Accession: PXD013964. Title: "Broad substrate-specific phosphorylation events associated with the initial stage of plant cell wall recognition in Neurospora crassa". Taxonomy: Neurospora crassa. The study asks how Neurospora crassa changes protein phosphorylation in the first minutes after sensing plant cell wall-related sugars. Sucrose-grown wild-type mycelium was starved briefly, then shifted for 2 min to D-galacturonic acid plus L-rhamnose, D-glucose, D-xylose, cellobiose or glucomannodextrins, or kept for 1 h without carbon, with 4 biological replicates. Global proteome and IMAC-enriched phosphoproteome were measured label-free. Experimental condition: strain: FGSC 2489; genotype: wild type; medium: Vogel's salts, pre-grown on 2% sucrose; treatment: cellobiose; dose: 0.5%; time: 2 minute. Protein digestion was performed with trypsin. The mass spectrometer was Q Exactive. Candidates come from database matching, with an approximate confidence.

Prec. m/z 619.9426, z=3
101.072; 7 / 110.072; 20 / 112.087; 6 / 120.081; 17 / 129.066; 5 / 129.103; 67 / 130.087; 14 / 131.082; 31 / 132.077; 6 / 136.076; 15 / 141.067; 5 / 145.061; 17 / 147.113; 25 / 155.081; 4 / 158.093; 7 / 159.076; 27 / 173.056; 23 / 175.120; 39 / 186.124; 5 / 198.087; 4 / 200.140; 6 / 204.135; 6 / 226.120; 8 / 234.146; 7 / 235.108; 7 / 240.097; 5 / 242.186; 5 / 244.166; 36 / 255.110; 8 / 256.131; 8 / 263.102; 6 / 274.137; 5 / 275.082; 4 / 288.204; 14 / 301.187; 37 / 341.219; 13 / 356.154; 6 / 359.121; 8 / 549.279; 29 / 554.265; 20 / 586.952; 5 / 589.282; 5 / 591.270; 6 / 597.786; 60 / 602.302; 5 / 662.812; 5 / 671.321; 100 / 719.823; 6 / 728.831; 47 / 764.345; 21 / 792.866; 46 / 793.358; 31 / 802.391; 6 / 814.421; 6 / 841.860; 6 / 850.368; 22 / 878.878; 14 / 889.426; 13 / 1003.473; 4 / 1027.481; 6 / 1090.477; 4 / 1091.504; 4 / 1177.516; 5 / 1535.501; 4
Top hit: TGN[+0.9840]GADFSSNSGGRPYNR (95%)
Modifications: deamidation on N3
Theoretical neutral mass: 1856.8038 Da
Mass error: +1.2 ppm
Explained intensity: 62%
Bonds covered: 10 of 17
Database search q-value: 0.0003
Protein match: KH domain RNA-binding protein (NCU06251, U9W326)
Order taken from the database: S9-R14, P15-N17
Fragment matches:
m/z 101.072: int GA-CO
m/z 112.087: imm R-NH3
m/z 120.081: imm F
m/z 129.066: int GA
m/z 131.082: a2
m/z 136.076: imm Y
m/z 141.067: b2-H2O
m/z 145.061: int SG
m/z 158.093: y1-NH3
m/z 159.076: b2
m/z 173.056: int GN[+0.9840]
m/z 175.120: y1
m/z 235.108: int FS
m/z 263.102: int DF
m/z 359.121: int N[+0.9840]GAD
m/z 549.279: y4
m/z 554.265: y10^2
m/z 589.282: y11-NH3^2
m/z 597.786: y11^2
m/z 662.812: y12-NH3^2
m/z 671.321: y12^2
m/z 719.823: y13-H2O^2
m/z 728.831: y13^2
m/z 764.345: y14^2
m/z 792.866: y15^2
m/z 802.391: y7-NH3
m/z 841.860: y16-NH3^2
m/z 850.368: y16^2
m/z 878.878: y17^2
m/z 889.426: y8-NH3
m/z 1003.473: y9-NH3
m/z 1177.516: y11-NH3